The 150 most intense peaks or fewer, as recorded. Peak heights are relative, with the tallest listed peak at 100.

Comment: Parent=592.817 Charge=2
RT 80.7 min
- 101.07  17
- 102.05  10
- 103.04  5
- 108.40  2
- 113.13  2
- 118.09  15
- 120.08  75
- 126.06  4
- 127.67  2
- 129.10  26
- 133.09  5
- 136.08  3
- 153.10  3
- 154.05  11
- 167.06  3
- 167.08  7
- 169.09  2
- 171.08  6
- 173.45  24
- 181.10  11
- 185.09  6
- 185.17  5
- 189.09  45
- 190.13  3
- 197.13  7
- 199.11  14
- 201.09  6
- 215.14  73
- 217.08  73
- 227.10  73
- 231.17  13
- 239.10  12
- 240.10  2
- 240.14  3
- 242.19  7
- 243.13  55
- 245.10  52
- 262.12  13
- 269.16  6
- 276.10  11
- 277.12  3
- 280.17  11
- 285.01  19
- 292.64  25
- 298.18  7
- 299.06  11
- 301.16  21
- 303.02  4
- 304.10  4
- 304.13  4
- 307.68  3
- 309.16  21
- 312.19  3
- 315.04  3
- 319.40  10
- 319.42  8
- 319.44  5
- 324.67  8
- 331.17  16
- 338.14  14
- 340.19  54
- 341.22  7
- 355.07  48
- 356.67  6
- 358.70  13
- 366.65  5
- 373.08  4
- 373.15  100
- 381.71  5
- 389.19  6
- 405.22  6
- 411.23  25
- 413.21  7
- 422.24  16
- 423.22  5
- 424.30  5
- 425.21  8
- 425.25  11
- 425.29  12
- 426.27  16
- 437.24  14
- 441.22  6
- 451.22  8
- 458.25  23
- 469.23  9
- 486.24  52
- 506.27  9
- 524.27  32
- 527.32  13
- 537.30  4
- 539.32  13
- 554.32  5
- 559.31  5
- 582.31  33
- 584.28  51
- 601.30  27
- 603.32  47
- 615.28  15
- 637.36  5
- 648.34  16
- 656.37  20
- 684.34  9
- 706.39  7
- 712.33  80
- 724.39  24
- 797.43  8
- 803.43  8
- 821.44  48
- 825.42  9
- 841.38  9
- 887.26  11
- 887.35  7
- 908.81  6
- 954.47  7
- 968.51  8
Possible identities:
1. IEPELPM(+15.99)QLV: 99%
Mods: oxidation on M7 | Elemental formula: C53H89N11O17S | Intensity explained: 19% | Bonds covered: 7 of 9 | Protein's organism: Homo sapiens
Peaks accounted for: 215.14 = a2, 243.13 = b2, 340.19 = b3, 603.32 = y5, 582.31 = b5, 101.07 = Imm-Q, 118.09 = y1, 539.32 = y5-64, 231.17 = y2, 102.05 = Imm-E, 469.23 = b4, 506.27 = y4, 451.22 = b4-18, 341.22 = y3-18, 554.32 = a5, 312.19 = a3
Further peaks fit a co-eluting peptide: SEFPSIKTEF, charge 2, m/z 592.80; its peaks: 217.08 = b2, 524.27 = y4, 637.36 = y5, 724.39 = y6, 821.44 = y7, 968.51 = y8

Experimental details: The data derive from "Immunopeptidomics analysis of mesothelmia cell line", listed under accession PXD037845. Biological source: Homo sapiens. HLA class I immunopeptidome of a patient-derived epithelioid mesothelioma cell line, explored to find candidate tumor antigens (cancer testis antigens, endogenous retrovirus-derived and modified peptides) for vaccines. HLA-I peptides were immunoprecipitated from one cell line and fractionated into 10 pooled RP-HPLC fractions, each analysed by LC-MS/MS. Peptides analyzed as is, no protease digest. Which instrument? Orbitrap Fusion.